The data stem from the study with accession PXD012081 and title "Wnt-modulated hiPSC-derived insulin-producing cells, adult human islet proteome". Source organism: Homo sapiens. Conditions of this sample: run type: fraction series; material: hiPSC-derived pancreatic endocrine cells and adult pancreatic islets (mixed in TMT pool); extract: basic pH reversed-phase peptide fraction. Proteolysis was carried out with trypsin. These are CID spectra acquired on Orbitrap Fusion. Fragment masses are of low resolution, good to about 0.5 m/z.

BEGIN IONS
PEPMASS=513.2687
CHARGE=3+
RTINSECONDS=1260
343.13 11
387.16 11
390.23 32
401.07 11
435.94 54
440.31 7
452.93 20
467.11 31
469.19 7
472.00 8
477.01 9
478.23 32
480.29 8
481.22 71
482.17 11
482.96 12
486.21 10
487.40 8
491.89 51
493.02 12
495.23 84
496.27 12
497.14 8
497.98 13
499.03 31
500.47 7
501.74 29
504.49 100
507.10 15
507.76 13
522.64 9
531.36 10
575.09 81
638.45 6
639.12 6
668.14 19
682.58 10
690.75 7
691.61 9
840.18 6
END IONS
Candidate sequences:
- (+229.16)-RALQGDYDQSR - 95%
Modifications: a TMT 6/10/11-plex tag on the N-terminus
Molecular formula: C61[13C]4H105N20[15N]O22
Theoretical neutral mass: 1536.7848 Da
Explained intensity: 24%
Protein: Mitotic spindle assembly checkpoint protein MAD1 (MAD1L1, Q9Y6D9)
Position in protein: 529-539
Taxon: Homo sapiens
Observed mass: 1536.784 Da
Assignments:
y3 390.23
b6^2 435.94
b2-NH3 440.31
b8^2 575.09
b9^2 639.12
y5 668.14
b10^2 682.58
y7 840.18